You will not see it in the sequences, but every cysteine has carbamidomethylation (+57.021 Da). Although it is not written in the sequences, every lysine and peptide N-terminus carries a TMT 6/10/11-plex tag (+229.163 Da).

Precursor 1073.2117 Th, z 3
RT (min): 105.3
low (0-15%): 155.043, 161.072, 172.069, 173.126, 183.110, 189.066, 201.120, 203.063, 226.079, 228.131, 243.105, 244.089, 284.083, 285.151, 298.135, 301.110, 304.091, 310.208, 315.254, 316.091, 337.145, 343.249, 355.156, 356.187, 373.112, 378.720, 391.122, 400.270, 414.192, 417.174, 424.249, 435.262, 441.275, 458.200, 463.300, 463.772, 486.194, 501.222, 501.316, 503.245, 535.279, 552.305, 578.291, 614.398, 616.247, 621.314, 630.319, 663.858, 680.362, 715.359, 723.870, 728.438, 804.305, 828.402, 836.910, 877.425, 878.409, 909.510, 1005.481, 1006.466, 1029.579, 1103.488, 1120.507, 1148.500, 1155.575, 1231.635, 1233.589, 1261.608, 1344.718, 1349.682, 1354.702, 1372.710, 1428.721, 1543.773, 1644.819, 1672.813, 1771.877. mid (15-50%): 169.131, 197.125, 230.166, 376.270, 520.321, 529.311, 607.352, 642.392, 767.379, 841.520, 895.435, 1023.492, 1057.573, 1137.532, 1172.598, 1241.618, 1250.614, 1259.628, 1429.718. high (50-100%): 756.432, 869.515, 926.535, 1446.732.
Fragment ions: 376.27 (y1+), 463.30 (y2+), 520.32 (y3+), 607.35 (y4+), 767.38 (y5+), 895.44 (y6+), 1023.49 (y7+), 1137.53 (y8+), 1250.61 (y9+), 1349.68 (y10+), 1446.73 (y11+), 723.87 (y11++), 343.25 (b1+), 400.27 (b2+), 529.31 (b3+), 642.39 (b4+), 756.43 (b5+), 869.52 (b6+), 926.54 (b7+), 1057.57 (b8+), 1172.60 (b9+), 1259.63 (b10+), 1372.71 (b11+), 1543.77 (b13+), 1672.81 (b14+), 1771.88 (b15+), 877.43 (y6-H2O+), 878.41 (y6-NH3+), 1005.48 (y7-H2O+), 1006.47 (y7-NH3+), 503.25 (y7-H2O++), 1120.51 (y8-NH3+), 1233.59 (y9-NH3+), 1428.72 (y11-H2O+), 1429.72 (y11-NH3+), 715.36 (y11-NH3++), 909.51 (b7-NH3+), 1155.58 (b9-NH3+), 1241.62 (b10-H2O+), 1354.70 (b11-H2O+), 315.25 (a1+), 501.32 (a3+), 614.40 (a4+), 728.44 (a5+), 841.52 (a6+), 1029.58 (a8+), 1231.64 (a10+), 1344.72 (a11+), 1644.82 (a14+), 161.07 (GM-CO internal), 169.13 (VP-CO internal), 172.07 (GN internal), 173.13 (SL-CO internal), 183.11 (SL-H2O internal), 189.07 (GM internal), 197.13 (VP internal), 201.12 (SL internal), 203.06 (DS internal), 226.08 (NE-H2O internal), 228.13 (LN internal), 243.11 (NQ internal), 244.09 (NE internal), 285.15 (NIG internal), 301.11 (GNE internal), 304.09 (GMD internal), 310.21 (PVL internal), 356.19 (LNQ internal), 391.12 (GMDS internal), 414.19 (GELN internal), 417.17 (IGMD internal), 424.25 (PVLN internal), 552.31 (PVLNQ internal), 680.36 (PVLNQQ internal), 230.17 (tag ion)
Potential peptides:
1) LGELNIGMDSLGNEVPVLNQQCSGSK	99%
Intensity explained: 90%
Bonds covered: 24 of 25
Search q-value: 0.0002
From protein: WD repeat-containing protein 47 (Wdr47, Q8CGF6)
Organism: Mus musculus

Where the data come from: Material from Mus musculus was analysed. Recorded for this sample: run type: fraction series; material: striatum; mixed conditions: vehicle + L-dopa and sitagliptin + L-dopa; fraction: fraction 07. Proteins were proteolysed with trypsin. MS2 spectra: HCD, acquired on Orbitrap Exploris 240.